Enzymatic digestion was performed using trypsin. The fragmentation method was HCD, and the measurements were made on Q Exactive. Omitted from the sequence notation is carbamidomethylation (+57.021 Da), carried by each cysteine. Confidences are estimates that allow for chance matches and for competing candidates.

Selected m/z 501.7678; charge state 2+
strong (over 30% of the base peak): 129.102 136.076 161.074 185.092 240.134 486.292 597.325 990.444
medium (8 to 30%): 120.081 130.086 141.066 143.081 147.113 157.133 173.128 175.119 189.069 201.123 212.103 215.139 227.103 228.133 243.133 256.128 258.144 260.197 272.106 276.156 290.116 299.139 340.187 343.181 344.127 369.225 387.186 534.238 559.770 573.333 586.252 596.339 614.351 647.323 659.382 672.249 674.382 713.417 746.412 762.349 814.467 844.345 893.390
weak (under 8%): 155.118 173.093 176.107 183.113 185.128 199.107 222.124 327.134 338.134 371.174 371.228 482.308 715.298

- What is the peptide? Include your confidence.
  GMTVQPELK
How sure: 99%

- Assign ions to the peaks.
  {"y1-H2O": 129.102, "y1-NH3": 130.086, "y1": 147.113, "a2": 161.074, "b2": 189.069, "y2": 260.197, "b3-H2O": 272.106, "b3": 290.116, "int(PEL)": 340.187, "b4-H2O": 371.174, "y3-H2O": 371.228, "y4": 486.292, "y5-H2O": 596.339, "y5-NH3": 597.325, "y5": 614.351, "y6": 713.417, "y7": 814.467}
Probable co-eluting peptide: AALEKPMDLEEEK/3 at m/z 501.59, with b2 143.081, y2 276.156, y4 534.238, y5 647.323, y6 762.349, y7 893.390, y8 990.444